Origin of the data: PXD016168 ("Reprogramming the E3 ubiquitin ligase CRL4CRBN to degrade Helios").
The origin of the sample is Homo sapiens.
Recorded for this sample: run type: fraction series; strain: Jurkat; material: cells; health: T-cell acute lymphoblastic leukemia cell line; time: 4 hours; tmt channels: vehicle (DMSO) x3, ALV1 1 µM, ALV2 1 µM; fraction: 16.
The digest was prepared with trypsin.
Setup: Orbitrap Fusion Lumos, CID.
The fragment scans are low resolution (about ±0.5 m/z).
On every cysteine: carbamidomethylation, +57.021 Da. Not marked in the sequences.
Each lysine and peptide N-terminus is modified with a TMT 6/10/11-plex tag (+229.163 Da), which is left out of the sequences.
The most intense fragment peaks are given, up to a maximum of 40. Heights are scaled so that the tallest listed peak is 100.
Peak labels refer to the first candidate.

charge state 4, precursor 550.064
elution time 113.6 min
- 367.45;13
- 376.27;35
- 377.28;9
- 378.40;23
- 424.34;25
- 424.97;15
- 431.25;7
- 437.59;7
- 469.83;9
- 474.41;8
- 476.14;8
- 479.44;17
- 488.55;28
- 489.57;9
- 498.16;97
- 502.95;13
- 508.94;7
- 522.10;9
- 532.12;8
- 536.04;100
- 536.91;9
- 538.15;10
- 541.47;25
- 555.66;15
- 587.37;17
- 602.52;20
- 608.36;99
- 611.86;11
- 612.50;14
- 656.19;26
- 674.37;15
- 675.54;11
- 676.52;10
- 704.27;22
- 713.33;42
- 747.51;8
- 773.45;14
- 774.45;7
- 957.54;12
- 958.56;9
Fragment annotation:
376.27	y1 +K
367.45	y2 2+ +K
424.34	y3 2+ +N
498.16	y4 2+ +F
611.86	y6 2+ +LD
437.59	y7 3+ +S
713.33	y8 2+ +D
508.94	y9 3+ +V
474.41	b2 +DE
587.37	b3 +I
674.37	b4 +S
773.45	b5 +V
488.55	b7 2+ +DS
602.52	b9 2+ +LD
957.54	b7-H2O
479.44	b7-H2O 2+
536.04	b8-H2O 2+
377.28	y1 isotope
774.45	b5 isotope
Best candidate: DEISVDSLDFNKK
Estimated probability: 0.99
Modifications: only the fixed ones | Chemical formula: C89[13C]12H164N19[15N]3O31 | Matched intensity: 57% | Backbone bonds with an ion: 10 of 12 | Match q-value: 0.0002 | Observed mass: 2196.227 Da | Order taken from the database: D1-E2, L8-D9